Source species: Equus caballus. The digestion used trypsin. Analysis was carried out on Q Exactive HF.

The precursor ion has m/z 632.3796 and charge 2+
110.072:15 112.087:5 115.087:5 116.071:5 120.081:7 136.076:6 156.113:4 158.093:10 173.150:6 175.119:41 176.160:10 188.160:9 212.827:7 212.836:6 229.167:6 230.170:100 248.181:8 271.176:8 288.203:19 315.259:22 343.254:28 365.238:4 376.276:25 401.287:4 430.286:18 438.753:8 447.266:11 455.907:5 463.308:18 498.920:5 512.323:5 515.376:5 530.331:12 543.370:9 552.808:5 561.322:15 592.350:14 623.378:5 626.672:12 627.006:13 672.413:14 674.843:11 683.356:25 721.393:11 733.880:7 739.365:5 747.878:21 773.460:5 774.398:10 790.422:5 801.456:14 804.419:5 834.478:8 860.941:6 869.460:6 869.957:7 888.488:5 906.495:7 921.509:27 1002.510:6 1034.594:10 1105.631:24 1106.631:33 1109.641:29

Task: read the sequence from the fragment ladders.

A precursor at m/z 632.3796 with charge 2+ means a neutral mass of 1262.745 Da.

y series, reading in from the C-terminus, initial value water plus a proton (19.018):
y1 376.276: +357.258 = K(+229.16)
y2 463.308: +87.032 = S
y3 592.350: +129.042 = E
y4 721.393: +129.043 = E
y5 834.478: +113.085 = L/I
y6 921.509: +87.031 = S
Whole peptide (MH+) minus the last y ion: 342.24 = L/I with the terminal +229.16

Here is the b series, read from the N-terminus and starting from a proton (1.007):
b1 343.254: +342.247 = L/I with the terminal +229.16
b2 430.286: +87.032 = S
b3 543.370: +113.084 = L/I
b4 672.413: +129.043 = E
b5 801.456: +129.043 = E
b6 888.488: +87.032 = S
The gap from the last b ion to the whole peptide (MH+, less water) is 357.25, which corresponds to K(+229.16)

So the match is (tmt)-LSLEESK(tmt), and its mass works out to 1262.749 Da. The steps do not tell L from I, so the letters chosen there are not shown by the ladders.

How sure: 0.99
Identified fragments: 230.170 cleaved tag, 315.259 a1, 343.254 b1, 376.276 y1, 430.286 b2, 463.308 y2, 515.376 a3, 543.370 b3, 592.350 y3, 623.378 prec-H2O++, 672.413 b4, 721.393 y4, 773.460 a5, 801.456 b5, 834.478 y5, 888.488 b6, 921.509 y6